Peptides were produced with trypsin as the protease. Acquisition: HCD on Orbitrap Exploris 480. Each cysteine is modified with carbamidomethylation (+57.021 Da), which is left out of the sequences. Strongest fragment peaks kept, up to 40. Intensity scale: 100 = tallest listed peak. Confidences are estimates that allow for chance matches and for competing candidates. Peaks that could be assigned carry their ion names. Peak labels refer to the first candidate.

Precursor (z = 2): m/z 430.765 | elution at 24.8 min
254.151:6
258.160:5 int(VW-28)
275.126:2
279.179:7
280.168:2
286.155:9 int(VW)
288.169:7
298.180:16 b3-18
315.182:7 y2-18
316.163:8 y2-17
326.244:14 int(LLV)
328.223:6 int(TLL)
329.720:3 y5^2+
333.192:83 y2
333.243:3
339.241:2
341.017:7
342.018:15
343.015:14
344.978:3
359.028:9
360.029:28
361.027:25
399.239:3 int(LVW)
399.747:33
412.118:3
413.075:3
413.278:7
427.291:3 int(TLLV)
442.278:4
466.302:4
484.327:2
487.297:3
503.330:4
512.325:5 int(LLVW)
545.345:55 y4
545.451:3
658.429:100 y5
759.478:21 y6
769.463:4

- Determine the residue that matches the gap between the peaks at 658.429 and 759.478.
  Gap 101.049: threonine (T), residue mass 101.048.

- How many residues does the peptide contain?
  7 residues in total.

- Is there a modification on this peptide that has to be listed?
  No, none to report.

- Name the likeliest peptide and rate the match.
  TTLLVWK - very likely, 95%

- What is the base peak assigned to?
  Ion: y5. m/z: 658.429. Corresponds to the last 5 residues (LLVWK), charge 1+.